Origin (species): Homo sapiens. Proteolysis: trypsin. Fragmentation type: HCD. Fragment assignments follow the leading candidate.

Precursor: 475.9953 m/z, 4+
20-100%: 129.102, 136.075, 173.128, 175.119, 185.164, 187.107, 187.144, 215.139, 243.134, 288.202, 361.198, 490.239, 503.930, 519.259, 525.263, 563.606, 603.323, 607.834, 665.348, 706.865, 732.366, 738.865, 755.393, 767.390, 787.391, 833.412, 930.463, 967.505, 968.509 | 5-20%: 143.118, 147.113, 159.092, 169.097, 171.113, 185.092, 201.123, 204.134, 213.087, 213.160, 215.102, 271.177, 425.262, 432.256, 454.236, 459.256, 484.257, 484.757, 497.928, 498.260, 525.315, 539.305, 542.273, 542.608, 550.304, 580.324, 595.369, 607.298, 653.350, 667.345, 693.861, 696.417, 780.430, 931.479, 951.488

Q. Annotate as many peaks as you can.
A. 175.119: y1, 361.198: y2, 490.239: y3, 603.323: y4, 732.366: y5, 833.412: y6, 930.463: y7, 607.834: y9²⁺, 665.348: y10²⁺, 738.865: y11²⁺, 787.391: y12²⁺, 525.263: y12³⁺, 563.606: y13³⁺, 213.160: b2, 706.865: y11-CH4SO²⁺, 755.393: y12-CH4SO²⁺, 185.164: a2, 159.092: W immonium

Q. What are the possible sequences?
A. LVDPM(ox)DRKPTEIEWR
Reliability: 0.99